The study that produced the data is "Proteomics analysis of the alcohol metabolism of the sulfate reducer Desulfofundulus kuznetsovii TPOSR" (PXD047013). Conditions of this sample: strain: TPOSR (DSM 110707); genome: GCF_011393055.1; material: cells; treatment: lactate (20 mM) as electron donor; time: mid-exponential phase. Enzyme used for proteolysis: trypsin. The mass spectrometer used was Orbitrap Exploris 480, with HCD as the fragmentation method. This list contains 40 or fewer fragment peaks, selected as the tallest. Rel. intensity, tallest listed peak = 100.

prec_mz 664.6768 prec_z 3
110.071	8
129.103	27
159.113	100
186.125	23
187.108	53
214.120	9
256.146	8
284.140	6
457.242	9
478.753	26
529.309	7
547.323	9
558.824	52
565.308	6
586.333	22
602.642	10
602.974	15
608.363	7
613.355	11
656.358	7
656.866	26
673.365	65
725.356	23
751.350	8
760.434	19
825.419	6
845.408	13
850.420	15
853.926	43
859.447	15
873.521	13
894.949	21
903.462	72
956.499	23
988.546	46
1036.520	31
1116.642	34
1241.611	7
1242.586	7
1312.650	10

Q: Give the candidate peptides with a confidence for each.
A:
#1 SVVGSLHANGNPWSGPREK [firm]

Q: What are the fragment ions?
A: y4 (529.309); y5 (586.333); y6 (673.365); y7 (859.447); y8 (956.499); y8++ (478.753); y11 (1241.611); y12 (1312.650); y13++ (725.356); y15++ (825.419); y16++ (853.926); y17++ (903.462); y17+++ (602.642); b2 (187.108); b11 (1036.520); y1-H2O (129.103); y16-NH3++ (845.408); y17-NH3++ (894.949); b17-NH3++ (850.420); a2 (159.113); internal-PW-CO (256.146); internal-PW (284.140); imm(H) (110.071); y17+++ isotope (602.974)
Probably co-isolated: NVKDINVLTGTR, charge 2, m/z 665.38; its peaks: b2 (214.120); b4 (457.242); y5 (547.323); y7 (760.434); y8 (873.521); y9 (988.546); y10 (1116.642)